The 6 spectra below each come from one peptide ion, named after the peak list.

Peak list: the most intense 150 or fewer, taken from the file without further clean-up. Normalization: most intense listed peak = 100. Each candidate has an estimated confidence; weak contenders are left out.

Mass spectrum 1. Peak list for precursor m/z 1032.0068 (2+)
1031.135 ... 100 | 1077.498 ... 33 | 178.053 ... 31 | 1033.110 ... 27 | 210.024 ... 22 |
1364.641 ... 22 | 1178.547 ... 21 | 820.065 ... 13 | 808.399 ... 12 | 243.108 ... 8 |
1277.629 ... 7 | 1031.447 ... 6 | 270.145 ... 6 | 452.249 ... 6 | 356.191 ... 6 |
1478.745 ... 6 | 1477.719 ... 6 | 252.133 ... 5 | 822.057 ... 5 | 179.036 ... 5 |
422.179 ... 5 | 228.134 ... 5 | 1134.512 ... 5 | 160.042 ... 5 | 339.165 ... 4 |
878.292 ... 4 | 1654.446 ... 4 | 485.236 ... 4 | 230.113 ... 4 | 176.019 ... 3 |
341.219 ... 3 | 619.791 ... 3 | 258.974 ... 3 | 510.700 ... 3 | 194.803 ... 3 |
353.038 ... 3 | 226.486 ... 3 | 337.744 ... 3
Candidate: TQSPATLSVTPGDSVSLSC(+57.02)R (fairly high, 90%)
Marked peaks: b2 230.113; int. PAT-H2O 252.133; int. PAT 270.145; y3 422.179; b5 485.236; y7 808.399; y10 1077.498; y11 1178.547; y12 1277.629; y13 1364.641; y14 1477.719

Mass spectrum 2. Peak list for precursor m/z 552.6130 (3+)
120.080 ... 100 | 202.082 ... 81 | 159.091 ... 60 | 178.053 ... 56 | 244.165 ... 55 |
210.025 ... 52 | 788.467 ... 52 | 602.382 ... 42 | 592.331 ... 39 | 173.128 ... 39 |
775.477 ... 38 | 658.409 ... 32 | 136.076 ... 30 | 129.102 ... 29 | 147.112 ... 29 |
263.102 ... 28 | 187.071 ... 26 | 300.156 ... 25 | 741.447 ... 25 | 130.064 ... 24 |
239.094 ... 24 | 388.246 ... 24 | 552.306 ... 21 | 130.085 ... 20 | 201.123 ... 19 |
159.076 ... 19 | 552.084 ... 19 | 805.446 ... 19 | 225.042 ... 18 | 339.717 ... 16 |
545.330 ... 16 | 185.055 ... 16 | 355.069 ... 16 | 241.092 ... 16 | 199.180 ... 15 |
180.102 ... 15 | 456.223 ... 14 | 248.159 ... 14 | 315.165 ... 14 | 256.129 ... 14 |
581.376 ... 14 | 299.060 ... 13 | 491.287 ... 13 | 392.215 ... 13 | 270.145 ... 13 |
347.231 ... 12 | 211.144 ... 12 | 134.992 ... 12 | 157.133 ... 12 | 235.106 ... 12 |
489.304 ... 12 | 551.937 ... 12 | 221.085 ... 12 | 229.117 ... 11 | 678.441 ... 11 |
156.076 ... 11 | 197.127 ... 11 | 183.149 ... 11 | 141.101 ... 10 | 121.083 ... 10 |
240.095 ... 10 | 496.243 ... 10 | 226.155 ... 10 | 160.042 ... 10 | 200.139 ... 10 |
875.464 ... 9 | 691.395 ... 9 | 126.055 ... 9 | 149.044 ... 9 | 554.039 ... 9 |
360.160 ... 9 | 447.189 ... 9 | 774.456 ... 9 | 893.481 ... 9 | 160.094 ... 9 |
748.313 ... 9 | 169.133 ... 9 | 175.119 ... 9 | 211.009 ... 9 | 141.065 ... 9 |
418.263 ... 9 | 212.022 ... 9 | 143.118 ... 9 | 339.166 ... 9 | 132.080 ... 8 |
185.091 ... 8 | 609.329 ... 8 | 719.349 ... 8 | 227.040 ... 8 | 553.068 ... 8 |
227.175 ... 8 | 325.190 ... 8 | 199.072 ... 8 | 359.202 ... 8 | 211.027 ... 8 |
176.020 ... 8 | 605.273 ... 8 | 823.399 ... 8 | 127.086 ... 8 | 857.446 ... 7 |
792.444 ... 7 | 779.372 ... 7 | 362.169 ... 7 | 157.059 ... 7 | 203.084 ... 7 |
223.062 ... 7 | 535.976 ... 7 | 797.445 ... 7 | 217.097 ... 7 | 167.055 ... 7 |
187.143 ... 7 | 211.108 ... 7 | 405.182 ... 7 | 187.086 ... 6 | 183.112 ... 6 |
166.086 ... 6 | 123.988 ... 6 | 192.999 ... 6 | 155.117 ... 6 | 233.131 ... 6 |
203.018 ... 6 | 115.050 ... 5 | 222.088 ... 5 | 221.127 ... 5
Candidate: FDVWGTGTTVTVSSAK (high, 99%)
Marked peaks: Imm-F 120.080; Imm-F isotope 121.083; y1-H2O 129.102; y1-NH3 130.085; y1 147.112; Imm-W 159.091; Imm-W isotope 160.094; y2-H2O 200.139; y2-NH3 201.123; a2 235.106; b2 263.102; b3 362.169; y4 392.215; y5 491.287; y6 592.331; b5 605.273; y7 691.395; y8 792.444; y9 893.481

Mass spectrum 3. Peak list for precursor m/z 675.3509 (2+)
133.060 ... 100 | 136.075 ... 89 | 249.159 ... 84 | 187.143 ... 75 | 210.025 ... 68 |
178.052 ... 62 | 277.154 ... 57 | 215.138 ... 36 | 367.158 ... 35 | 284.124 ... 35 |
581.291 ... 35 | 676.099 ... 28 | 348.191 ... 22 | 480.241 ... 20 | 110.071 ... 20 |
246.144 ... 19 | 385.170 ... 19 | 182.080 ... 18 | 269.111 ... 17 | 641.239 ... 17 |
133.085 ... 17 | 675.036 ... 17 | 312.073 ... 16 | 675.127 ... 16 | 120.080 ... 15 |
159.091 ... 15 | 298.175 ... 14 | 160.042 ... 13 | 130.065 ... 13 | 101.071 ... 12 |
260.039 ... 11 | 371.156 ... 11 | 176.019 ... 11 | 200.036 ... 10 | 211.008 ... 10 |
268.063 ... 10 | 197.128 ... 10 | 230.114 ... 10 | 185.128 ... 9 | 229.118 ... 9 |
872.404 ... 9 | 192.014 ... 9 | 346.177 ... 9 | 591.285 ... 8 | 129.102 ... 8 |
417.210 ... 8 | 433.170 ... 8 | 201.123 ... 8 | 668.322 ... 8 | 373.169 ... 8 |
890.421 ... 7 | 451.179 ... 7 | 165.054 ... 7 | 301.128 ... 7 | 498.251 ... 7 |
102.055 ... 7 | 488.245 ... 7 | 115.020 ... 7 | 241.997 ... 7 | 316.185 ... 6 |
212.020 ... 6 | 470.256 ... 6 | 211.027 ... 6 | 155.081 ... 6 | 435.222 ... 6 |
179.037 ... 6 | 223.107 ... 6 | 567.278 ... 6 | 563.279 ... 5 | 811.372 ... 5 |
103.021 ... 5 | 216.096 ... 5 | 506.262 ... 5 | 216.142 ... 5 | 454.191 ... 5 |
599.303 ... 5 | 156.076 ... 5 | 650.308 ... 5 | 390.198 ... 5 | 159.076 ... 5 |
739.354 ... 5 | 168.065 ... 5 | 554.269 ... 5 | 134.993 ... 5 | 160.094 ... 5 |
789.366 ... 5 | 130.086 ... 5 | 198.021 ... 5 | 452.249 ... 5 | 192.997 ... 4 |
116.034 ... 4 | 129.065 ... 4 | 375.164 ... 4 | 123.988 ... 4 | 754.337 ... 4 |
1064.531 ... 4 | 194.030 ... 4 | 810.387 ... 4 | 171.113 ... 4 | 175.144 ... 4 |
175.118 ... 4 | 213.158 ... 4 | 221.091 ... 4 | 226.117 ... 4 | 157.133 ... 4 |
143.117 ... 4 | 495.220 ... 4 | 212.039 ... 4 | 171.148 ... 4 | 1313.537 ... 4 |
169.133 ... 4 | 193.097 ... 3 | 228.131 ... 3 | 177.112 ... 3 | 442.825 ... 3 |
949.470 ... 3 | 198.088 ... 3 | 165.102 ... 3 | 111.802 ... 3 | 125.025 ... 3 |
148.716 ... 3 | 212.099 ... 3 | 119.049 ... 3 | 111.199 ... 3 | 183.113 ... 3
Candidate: YLAASPGETITIN (high, 98%)
Marked peaks: Imm-E 102.055; y1-NH3 116.034; y1 133.060; Imm-Y 136.075; y2-H2O 228.131; y2-NH3 229.118; int. AAS 230.114; y2 246.144; a2 249.159; b2 277.154; int. PGE 284.124; int. TIT-H2O 298.175; int. TIT 316.185; b3 348.191; int. SPGE 371.156; int. PGET 385.170; b5-H2O 488.245; int. PGETI 498.251; b5 506.262; int. PGETIT 599.303; b9-H2O 872.404; b9 890.421

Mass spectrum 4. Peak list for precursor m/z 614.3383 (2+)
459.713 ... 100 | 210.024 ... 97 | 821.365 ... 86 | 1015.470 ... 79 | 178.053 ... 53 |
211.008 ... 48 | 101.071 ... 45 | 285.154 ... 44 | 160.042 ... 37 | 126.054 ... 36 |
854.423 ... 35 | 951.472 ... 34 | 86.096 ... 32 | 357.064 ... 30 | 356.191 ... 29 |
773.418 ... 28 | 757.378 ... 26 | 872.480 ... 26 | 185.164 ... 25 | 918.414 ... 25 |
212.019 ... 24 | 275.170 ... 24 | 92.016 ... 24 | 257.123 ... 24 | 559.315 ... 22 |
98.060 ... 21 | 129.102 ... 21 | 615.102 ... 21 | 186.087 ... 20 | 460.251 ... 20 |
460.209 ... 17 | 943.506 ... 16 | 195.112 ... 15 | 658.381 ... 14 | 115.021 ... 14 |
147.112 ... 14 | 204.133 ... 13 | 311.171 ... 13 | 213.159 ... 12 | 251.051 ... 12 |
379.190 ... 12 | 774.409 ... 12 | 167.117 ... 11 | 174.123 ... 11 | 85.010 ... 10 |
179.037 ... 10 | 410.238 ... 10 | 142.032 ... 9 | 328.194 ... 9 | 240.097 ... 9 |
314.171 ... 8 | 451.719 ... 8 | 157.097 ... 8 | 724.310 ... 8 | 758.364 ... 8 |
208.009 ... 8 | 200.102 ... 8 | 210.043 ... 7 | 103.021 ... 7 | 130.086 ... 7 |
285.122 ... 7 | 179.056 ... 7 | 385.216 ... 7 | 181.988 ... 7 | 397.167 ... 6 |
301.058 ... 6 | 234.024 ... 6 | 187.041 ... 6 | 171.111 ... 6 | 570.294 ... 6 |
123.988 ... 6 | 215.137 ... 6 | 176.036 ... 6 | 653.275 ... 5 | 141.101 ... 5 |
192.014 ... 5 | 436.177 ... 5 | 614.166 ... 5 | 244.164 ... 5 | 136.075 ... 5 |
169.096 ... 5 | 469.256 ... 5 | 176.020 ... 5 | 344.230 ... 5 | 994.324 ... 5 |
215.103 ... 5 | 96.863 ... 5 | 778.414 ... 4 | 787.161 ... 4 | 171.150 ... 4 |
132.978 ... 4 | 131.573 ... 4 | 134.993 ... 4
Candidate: VGQAVDVVGQAGK (high, 99%)
Marked peaks: Imm-Q 101.071; a2 129.102; y1-NH3 130.086; y1 147.112; b2 157.097; y2 204.133; y3 275.170; b3 285.154; a4 328.194; b4 356.191; y4-H2O 385.216; y5 460.251; y6 559.315; y7 658.381; y8 773.418; y9 872.480; y10 943.506

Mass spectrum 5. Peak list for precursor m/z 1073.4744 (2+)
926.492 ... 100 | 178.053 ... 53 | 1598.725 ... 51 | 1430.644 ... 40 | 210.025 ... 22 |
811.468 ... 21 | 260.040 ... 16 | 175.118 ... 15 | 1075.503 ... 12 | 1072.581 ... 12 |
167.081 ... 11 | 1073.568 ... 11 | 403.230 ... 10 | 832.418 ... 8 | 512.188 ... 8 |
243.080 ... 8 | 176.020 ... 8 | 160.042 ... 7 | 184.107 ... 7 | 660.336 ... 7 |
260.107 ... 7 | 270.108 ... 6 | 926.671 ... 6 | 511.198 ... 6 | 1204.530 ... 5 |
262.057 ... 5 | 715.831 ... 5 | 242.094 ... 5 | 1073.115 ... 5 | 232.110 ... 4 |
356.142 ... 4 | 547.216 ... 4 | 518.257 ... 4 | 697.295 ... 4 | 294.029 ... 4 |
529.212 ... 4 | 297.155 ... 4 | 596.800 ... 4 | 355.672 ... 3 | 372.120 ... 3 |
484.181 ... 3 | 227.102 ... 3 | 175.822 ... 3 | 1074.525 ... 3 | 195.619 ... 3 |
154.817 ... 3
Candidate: QMEGTPAPEENEATAADIDR selected as M+1 (high, 99%)
Marked peaks: y1 175.118; a2 232.110; b2-H2O 242.094; b2-NH3 243.080; b2 260.107; int. PEE 356.142; b3-NH3 372.120; y3 403.230; y4 518.257; b5-H2O 529.212; b5 547.216; y6 660.336; b7-H2O 697.295; y13^2+ 715.831; y8 832.418; y10 1075.503; y11 1204.530; y13 1430.644; y15 1598.725

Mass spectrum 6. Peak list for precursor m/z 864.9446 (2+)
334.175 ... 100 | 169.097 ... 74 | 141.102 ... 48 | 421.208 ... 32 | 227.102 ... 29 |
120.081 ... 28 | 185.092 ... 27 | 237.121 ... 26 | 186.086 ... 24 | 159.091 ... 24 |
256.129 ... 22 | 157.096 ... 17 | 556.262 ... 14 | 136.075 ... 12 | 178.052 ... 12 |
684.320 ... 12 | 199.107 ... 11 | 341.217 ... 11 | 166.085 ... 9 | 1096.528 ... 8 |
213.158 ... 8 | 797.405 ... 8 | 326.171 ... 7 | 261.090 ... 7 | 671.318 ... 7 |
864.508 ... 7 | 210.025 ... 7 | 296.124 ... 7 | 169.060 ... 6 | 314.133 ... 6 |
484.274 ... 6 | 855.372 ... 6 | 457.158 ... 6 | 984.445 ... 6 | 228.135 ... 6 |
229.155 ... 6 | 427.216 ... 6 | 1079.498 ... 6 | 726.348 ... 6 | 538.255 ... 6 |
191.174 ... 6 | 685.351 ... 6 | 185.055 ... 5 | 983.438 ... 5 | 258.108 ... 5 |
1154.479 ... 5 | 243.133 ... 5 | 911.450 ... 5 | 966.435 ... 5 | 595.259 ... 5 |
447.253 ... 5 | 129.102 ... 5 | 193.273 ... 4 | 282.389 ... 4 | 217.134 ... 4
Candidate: NANPSELEQIVLSPAF (high, 99%)
Marked peaks: Imm-F 120.081; y1 166.085; b2-NH3 169.060; b2 186.086; y2 237.121; int. SPA 256.129; int. PSE-H2O 296.124; int. PSE 314.133; y3 334.175; int. QIV 341.217; y4 421.208; int. PSEL 427.216; int. LEQI 484.274; int. PSELE 556.262; b6-H2O 595.259; int. PSELEQ 684.320; b7 726.348; b8 855.372; b9-NH3 966.435; b9 983.438; b9 isotope 984.445; b10-NH3 1079.498; b10 1096.528

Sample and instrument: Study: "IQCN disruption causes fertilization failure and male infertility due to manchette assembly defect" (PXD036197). Sampled organism(s): Mus musculus. Peptides were generated by digestion with trypsin. Spectrometer: Q Exactive HF. The software merged each recognised isotope cluster into one peak at charge 1.